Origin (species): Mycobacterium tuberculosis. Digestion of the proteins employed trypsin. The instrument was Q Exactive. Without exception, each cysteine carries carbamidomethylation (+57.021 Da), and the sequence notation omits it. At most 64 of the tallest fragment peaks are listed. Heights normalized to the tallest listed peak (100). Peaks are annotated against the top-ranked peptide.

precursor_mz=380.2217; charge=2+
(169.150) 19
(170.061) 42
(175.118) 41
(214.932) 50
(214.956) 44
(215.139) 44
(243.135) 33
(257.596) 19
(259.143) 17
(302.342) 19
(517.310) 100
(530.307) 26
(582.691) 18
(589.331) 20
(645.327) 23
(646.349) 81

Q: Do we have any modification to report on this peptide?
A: None to report.

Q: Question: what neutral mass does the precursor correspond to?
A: The m/z less the proton mass (1.00728), all multiplied by 2, is 758.429 Da.

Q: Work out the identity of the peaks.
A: 175.118 (y1) | 215.139 (a2) | 243.135 (b2) | 259.143 (y2-NH3) | 517.310 (y5) | 646.349 (y6)

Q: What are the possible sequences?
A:
1) IEAAVTR | 90%

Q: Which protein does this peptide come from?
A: Vitamin B12-dependent ribonucleoside-diphosphate reductase (nrdZ, P9WH77), residues 38 to 44.

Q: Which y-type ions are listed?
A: y1, y5 and y6.